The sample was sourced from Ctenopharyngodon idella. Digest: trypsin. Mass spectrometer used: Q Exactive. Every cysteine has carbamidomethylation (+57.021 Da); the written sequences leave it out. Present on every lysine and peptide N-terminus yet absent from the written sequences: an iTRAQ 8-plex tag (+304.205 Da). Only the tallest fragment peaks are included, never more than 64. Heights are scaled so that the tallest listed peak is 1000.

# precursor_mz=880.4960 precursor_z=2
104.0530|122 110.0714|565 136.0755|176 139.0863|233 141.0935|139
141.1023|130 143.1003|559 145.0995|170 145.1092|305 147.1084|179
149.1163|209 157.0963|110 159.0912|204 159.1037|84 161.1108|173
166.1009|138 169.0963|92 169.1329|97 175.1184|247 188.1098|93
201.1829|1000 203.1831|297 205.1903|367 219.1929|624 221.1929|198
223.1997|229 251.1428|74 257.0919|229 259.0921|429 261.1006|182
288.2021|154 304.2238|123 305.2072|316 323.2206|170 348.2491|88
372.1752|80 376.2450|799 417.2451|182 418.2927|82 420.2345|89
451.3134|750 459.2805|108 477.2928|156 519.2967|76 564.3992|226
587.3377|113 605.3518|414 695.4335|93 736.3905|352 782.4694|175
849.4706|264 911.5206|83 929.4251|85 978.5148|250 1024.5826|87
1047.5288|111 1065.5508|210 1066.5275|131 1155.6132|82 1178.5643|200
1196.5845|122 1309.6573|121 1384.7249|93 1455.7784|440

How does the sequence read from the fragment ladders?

The precursor appears at m/z 880.4960 with charge 2+; its neutral mass is 1758.977 Da.

The y ions, taken from the C-terminus, build up from water plus a proton (19.018):
y1 451.3134: +432.2956 = K(+304.21)
y2 564.3992: +113.0858 = L/I
y3 695.4335: +131.0343 = M
y4 782.4694: +87.0359 = S
y5 911.5206: +129.0512 = E
Step from the last y ion to MH+: 848.46 = a gap that this step does not resolve

b series, N-terminal residue first, counted from a proton (1.007):
b1 376.2450: +375.2377 = A with the terminal +304.21
b2 477.2928: +101.0478 = T
b3 605.3518: +128.0590 = Q
b4 736.3905: +131.0387 = M
b5 849.4706: +113.0801 = L/I
b6 978.5148: +129.0442 = E
b7 1065.5508: +87.0360 = S
b8 1196.5845: +131.0337 = M
b9 1309.6573: +113.0728 = L/I
From: last b ion; to: whole peptide (MH+ - H2O); difference: 432.32 = K(+304.21)

The sequence assigned to this spectrum is ATQMLESMIK, and its computed mass is 1758.983 Da. The mass differences alone cannot distinguish L from I.

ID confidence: firm
Marked peaks: 104.05 -> immonium M | 305.21 -> whole tag | 348.25 -> a1 | 376.25 -> b1 | 451.31 -> y1 | 459.28 -> b2-18 | 477.29 -> b2 | 564.40 -> y2 | 587.34 -> b3-18 | 605.35 -> b3 | 695.43 -> y3 | 736.39 -> b4 | 782.47 -> y4 | 849.47 -> b5 | 911.52 -> y5 | 978.51 -> b6 | 1024.58 -> y6 | 1047.53 -> b7-18 | 1065.55 -> b7 | 1155.61 -> y7 | 1178.56 -> b8-18 | 1196.58 -> b8 | 1309.66 -> b9 | 1384.72 -> y9